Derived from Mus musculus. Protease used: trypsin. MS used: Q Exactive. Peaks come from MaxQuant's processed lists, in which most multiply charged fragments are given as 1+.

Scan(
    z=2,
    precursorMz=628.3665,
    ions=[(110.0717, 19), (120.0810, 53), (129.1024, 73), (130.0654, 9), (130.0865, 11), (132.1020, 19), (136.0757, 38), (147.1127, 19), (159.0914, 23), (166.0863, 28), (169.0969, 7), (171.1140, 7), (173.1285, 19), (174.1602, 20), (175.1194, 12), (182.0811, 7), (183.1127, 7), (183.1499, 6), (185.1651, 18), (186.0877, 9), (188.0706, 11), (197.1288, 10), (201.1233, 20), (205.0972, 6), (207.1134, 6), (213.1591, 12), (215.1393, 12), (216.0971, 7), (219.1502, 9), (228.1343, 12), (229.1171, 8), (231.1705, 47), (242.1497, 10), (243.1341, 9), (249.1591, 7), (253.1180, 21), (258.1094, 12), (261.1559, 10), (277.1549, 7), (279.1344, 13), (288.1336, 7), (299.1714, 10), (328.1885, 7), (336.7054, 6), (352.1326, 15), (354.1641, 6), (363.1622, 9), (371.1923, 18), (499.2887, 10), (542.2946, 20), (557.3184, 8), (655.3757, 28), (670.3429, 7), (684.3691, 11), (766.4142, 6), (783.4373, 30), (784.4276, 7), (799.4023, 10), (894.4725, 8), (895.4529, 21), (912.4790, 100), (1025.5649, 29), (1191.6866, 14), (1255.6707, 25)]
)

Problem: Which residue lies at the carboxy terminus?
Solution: The residue is leucine or isoleucine (L/I).

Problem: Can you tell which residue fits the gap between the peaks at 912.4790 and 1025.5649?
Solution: The gap equals 113.0859 and corresponds to leucine or isoleucine (L/I), which has a residue mass of 113.0841.

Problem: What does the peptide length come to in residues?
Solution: It contains 11 residues.

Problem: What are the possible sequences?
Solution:
1) LDKGQIQEIVL (99%)

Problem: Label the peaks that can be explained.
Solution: 132.1020: y1, 231.1705: y2, 229.1171: b2, 542.2946: b5, 655.3757: b6, 328.1885: b6^2, 783.4373: b7, 912.4790: b8, 1025.5649: b9, 213.1591: y2-18, 766.4142: b7-17, 894.4725: b8-18, 895.4529: b8-17, 201.1233: a2, 299.1714: int(GQI), 371.1923: int(IQE)

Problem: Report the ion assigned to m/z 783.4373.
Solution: You are looking at b7 at m/z 783.4373, which corresponds to the first 7 residues (LDKGQIQ), charge 1+.

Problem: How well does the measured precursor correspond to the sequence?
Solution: From the calculated m/z, 628.3665, an error of +0.1 ppm follows.